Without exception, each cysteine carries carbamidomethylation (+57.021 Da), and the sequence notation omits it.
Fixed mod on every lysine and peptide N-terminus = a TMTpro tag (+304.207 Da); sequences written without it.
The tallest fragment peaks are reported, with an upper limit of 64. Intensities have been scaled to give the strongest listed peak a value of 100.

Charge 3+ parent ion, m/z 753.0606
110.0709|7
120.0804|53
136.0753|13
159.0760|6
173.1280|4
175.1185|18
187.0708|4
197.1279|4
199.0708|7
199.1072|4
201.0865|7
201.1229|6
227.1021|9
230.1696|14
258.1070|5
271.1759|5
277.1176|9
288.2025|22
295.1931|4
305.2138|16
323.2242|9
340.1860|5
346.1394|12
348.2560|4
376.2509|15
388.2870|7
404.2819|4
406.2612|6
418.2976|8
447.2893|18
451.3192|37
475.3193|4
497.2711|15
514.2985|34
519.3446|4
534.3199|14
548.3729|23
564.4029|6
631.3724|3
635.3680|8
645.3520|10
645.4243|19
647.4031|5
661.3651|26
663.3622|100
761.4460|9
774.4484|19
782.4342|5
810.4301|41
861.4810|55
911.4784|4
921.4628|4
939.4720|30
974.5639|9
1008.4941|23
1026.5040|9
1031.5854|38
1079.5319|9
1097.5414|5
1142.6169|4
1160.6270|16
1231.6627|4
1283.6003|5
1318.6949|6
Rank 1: AASEFESAEGISLFPELR
Probability correct: 0.99
Other candidates: none
Modifications: only the fixed ones
Molecular formula: C95[13C]7H158N22[15N]2O33
Bonds covered: 16 of 17
Taxon: Mus musculus
Precursor neutral mass: 2256.160 Da
Order taken from the database: P15-E16
Assigned peaks: 175.1185 (y1), 288.2025 (y2), 514.2985 (y4), 661.3651 (y5), 774.4484 (y6), 861.4810 (y7), 974.5639 (y8), 1031.5854 (y9), 1160.6270 (y10), 1231.6627 (y11), 1318.6949 (y12), 376.2509 (b1), 447.2893 (b2), 534.3199 (b3), 663.3622 (b4), 810.4301 (b5), 939.4720 (b6), 1026.5040 (b7), 1097.5414 (b8), 1283.6003 (b10), 271.1759 (y2-NH3), 497.2711 (y4-NH3), 1142.6169 (y10-H2O), 645.3520 (b4-H2O), 921.4628 (b6-H2O), 1008.4941 (b7-H2O), 1079.5319 (b8-H2O), 348.2560 (a1), 635.3680 (a4), 782.4342 (a5), 911.4784 (a6), 159.0760 (internal AS), 173.1280 (internal IS-CO), 187.0708 (internal EG), 199.1072 (internal PE-CO), 201.0865 (internal AE), 201.1229 (internal IS), 227.1021 (internal PE), 258.1070 (internal AEG), 277.1176 (internal EF), 340.1860 (internal PEL), 120.0804 (imm. F), 305.2138 (whole tag)

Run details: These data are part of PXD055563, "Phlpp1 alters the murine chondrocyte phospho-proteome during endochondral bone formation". Organism: Mus musculus. Conditions of this sample: material: chondrocytes; extract: total protein (unenriched); fraction: 10. The digest was prepared with trypsin. Mass spectrometer used: Orbitrap Fusion Lumos.